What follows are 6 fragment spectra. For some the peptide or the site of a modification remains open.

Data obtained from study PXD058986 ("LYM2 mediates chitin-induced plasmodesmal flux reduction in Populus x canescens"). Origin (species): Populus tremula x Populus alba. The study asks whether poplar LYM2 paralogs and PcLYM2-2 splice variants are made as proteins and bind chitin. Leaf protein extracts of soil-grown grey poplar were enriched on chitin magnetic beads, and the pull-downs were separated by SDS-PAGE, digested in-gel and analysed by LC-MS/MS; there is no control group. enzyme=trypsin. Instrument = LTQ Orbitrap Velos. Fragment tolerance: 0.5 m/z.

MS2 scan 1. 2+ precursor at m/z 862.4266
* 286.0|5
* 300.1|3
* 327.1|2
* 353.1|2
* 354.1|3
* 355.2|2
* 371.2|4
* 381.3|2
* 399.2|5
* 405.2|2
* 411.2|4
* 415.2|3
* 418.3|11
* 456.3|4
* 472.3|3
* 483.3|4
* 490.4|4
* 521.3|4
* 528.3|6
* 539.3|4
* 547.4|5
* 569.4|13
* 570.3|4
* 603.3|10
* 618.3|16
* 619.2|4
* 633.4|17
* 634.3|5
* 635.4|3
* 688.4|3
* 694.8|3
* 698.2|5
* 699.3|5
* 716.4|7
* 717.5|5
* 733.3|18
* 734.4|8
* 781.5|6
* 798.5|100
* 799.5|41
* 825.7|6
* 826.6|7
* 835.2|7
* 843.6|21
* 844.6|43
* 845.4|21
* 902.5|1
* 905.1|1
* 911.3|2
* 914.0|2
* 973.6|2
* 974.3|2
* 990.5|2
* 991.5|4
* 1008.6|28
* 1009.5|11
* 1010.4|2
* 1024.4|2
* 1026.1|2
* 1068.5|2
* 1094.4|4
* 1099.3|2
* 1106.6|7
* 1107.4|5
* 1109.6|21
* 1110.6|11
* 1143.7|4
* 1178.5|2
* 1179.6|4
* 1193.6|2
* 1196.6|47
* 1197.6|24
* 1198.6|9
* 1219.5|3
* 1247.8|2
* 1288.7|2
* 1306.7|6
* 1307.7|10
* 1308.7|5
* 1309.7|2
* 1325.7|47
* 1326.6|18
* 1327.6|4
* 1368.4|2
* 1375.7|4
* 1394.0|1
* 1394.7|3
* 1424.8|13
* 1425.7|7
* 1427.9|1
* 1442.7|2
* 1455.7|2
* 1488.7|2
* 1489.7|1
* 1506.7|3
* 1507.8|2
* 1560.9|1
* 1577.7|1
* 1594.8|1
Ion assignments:
- y4, 418.3
- y5, 547.4
- y6, 618.3
- y7, 733.3
- y9, 1008.6
- y10, 1109.6
- y11, 1196.6
- y12, 1325.7
- y13, 1424.8
- b3, 300.1
- b4, 399.2
- b5, 528.3
- b10, 1106.6
- b12, 1306.7
- b14, 1506.7
- b15, 1577.7
- y8-H2O, 843.6
- y9-H2O, 990.5
- y11-NH3, 1179.6
- y12-H2O, 1307.7
- b4-H2O, 381.3
- b7-H2O, 698.2
- b7-NH3, 699.3
- b9-NH3, 974.3
- b12-H2O, 1288.7
- b13-H2O, 1375.7
- a4, 371.2
- a7, 688.4
- y6 13C, 619.2
- y7 13C, 734.4
- y9 13C, 1009.5
- b10 13C, 1107.4
- y10 13C, 1110.6
- y11 13C, 1197.6
- y12 13C, 1326.6
- y13 13C, 1425.7
- b14 13C, 1507.8
Leading candidate: LN[+0.9840]AVESTFQDAESIAK
Conf.: 0.95
Order not shown by the fragments: L1-A3, F8-Q9, S13-I14

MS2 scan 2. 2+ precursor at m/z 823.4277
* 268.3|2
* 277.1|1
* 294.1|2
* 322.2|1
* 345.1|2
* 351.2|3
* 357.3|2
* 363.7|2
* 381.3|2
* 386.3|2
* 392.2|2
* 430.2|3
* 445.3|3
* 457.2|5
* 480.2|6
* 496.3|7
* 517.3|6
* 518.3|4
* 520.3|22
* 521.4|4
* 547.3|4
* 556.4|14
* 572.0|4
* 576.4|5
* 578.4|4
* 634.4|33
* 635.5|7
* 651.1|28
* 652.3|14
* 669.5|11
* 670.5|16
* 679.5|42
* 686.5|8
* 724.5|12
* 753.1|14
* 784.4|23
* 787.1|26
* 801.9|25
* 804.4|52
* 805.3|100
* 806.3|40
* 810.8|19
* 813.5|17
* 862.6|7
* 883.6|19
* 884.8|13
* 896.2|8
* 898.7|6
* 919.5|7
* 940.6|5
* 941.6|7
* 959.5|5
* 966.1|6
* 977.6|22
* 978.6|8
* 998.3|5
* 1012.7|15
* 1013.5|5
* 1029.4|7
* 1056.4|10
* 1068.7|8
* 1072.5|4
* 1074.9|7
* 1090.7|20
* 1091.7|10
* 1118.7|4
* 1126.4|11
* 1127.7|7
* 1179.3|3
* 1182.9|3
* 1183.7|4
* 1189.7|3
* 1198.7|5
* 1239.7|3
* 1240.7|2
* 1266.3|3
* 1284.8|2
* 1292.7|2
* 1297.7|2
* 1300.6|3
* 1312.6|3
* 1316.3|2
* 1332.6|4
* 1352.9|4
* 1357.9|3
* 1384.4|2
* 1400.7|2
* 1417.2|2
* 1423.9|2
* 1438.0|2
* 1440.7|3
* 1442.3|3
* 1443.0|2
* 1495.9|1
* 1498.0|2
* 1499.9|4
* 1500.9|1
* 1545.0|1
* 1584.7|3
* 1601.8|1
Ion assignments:
- y4, 520.3
- y5, 634.4
- y7, 862.6
- y8, 977.6
- y9, 1090.7
- y10, 1189.7
- y12, 1357.9
- y12^2, 679.5
- y13^2, 753.1
- b3, 386.3
- b4, 457.2
- b5, 556.4
- b6, 669.5
- b7, 784.4
- b8, 883.6
- b9, 1012.7
- b12, 1352.9
- b13, 1499.9
- y8-H2O, 959.5
- y12-H2O^2, 670.5
- y4 13C, 521.4
- y5 13C, 635.5
- b8 13C, 884.8
- y8 13C, 978.6
- b9 13C, 1013.5
- y9 13C, 1091.7
- b13 13C, 1500.9
Leading candidate: [+27.9949]-IFPAVLDVENPEFK
Conf.: 0.90
Order not shown by the fragments: P11-E12

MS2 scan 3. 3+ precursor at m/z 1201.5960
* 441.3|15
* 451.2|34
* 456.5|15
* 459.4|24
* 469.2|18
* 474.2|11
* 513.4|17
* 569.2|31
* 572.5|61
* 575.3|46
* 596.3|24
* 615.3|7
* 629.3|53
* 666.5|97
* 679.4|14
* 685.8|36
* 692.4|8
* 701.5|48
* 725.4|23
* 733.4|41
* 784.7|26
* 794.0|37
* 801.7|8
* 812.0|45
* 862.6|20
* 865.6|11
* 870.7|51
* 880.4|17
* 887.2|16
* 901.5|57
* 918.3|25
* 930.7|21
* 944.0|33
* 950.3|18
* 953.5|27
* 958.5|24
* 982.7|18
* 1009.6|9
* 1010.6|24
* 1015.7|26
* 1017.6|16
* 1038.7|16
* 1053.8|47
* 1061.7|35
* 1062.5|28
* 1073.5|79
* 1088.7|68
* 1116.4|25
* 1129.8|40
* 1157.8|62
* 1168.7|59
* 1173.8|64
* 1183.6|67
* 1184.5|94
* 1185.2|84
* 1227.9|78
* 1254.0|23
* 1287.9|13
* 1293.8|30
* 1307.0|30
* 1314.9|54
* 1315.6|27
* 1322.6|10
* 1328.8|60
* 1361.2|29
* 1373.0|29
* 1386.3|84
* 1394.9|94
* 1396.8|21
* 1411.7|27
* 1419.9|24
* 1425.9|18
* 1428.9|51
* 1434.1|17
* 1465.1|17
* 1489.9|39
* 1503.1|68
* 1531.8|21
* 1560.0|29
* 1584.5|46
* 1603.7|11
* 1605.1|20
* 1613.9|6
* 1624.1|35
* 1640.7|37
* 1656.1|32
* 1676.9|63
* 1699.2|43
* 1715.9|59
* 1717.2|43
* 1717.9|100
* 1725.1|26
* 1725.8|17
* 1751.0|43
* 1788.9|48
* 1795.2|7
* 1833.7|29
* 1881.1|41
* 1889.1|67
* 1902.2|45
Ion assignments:
- y4, 459.4
- y5, 572.5
- y6, 701.5
- y8, 901.5
- y10, 1129.8
- y13, 1465.1
- y15^2, 812.0
- y16^2, 862.6
- y17^2, 944.0
- b9, 930.7
- b15, 1603.7
- b19-H2O^2, 1010.6
Leading candidate: QSQAAPFTVAEQIMTIYTGTN[+0.9840]GYLDSLEIGQVR
Conf.: 0.80

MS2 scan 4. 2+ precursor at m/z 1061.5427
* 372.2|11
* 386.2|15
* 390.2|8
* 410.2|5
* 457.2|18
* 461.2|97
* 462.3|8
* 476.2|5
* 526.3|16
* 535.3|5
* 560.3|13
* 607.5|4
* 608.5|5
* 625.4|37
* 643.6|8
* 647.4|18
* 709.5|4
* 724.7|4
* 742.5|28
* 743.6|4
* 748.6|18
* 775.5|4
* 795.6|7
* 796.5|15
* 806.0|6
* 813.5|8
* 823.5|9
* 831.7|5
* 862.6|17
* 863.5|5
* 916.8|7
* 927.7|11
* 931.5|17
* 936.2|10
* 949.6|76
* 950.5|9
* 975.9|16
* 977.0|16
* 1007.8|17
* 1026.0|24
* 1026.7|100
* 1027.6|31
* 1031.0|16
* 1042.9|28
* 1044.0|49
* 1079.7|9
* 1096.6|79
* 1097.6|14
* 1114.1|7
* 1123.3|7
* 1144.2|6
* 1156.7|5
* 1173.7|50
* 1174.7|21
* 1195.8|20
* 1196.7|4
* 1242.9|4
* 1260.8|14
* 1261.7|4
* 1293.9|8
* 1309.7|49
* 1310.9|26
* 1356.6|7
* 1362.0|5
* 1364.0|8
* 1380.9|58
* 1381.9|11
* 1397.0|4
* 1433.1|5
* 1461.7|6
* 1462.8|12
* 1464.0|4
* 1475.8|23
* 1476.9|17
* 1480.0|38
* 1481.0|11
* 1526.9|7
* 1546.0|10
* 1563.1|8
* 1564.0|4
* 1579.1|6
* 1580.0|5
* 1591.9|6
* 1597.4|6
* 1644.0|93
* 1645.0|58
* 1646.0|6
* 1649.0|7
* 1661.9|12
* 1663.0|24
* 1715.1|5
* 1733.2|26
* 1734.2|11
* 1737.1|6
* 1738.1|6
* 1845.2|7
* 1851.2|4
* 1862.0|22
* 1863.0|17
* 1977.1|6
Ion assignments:
- y3, 390.2
- y4, 461.2
- y5, 560.3
- y6, 647.4
- y7, 748.6
- y8, 862.6
- y9, 949.6
- y10, 1096.6
- y11, 1195.8
- y12, 1309.7
- y13, 1380.9
- y14, 1480.0
- y15, 1579.1
- y17, 1737.1
- b3, 386.2
- b4, 457.2
- b6, 643.6
- b7, 742.5
- b8, 813.5
- b9, 927.7
- b10, 1026.7
- b11, 1173.7
- b12, 1260.8
- b14, 1475.8
- b16, 1661.9
- b18, 1862.0
- y3-H2O, 372.2
- y9-H2O, 931.5
- y14-H2O, 1461.7
- y14-NH3, 1462.8
- y16-NH3, 1649.0
- b5-H2O, 526.3
- b6-H2O, 625.4
- b8-H2O, 795.6
- b8-NH3, 796.5
- b11-NH3, 1156.7
- b12-H2O, 1242.9
- b16-H2O, 1644.0
- b17-H2O, 1715.1
- y4 13C, 462.3
- b7 13C, 743.6
- y8 13C, 863.5
- y9 13C, 950.5
- b10 13C, 1027.6
- y10 13C, 1097.6
- b11 13C, 1174.7
- y11 13C, 1196.7
- b12 13C, 1261.7
- y12 13C, 1310.9
- y13 13C, 1381.9
- b14 13C, 1476.9
- y14 13C, 1481.0
- y15 13C, 1580.0
- b16-H2O 13C, 1645.0
- y17 13C, 1738.1
- b18 13C, 1863.0
Leading candidate: [+57.0215]-SQIASVVANVFSNTSVAENK
Conf.: 0.70

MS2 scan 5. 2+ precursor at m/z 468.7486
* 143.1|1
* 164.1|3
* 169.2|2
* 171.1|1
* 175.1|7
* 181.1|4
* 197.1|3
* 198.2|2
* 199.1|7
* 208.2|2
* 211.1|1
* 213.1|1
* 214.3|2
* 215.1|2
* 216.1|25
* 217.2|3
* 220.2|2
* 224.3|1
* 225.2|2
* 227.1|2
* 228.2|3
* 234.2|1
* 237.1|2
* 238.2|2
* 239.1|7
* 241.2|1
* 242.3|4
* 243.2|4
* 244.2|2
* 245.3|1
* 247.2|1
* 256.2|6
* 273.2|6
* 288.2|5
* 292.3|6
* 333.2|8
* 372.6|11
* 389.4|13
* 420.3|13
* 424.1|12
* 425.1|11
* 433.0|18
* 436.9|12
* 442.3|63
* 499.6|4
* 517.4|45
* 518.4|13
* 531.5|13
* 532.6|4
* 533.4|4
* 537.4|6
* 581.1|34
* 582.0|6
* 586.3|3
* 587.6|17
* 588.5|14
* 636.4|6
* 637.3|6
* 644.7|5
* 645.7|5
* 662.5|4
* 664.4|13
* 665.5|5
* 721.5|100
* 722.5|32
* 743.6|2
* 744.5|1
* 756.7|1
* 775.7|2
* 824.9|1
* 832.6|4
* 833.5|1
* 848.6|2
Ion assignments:
- y1, 175.1
- y2, 288.2
- y3, 389.4
- y5, 517.4
- y6, 664.4
- y7, 721.5
- b2, 216.1
- b3, 273.2
- b4, 420.3
- y4-H2O, 442.3
- y8-NH3, 832.6
- b2-NH3, 199.1
- b3-NH3, 256.2
- y5 13C, 518.4
- y6 13C, 665.5
- y7 13C, 722.5
- y8-NH3 13C, 833.5
Leading candidate: SQGFGATIR
Conf.: 0.99
Order not shown by the fragments: S1-Q2, G5-A6

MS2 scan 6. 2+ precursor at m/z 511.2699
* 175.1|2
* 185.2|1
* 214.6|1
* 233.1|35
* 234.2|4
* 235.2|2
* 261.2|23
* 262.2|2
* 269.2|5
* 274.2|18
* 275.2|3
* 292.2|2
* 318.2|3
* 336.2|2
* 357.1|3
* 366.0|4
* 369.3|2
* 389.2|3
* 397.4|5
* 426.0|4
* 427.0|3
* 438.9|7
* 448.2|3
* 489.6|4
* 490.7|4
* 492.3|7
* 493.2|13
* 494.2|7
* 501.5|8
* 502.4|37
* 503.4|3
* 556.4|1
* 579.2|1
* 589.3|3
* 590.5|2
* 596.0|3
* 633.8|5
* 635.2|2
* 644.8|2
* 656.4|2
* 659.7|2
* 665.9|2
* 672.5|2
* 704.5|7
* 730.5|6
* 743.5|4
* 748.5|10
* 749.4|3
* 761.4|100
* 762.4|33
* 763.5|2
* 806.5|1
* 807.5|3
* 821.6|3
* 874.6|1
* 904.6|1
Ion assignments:
- y2, 274.2
- y3, 389.2
- y5, 589.3
- y6, 704.5
- y7, 761.4
- b2, 261.2
- b3, 318.2
- b7, 748.5
- y7-H2O, 743.5
- b7-H2O, 730.5
- a2, 233.1
- y5 13C, 590.5
- b7 13C, 749.4
- y7 13C, 762.4
Leading candidate: FIGN[+0.9840]SIDVR
Conf.: 0.95
Order not shown by the fragments: F1-I2, S5-I6, V8-R9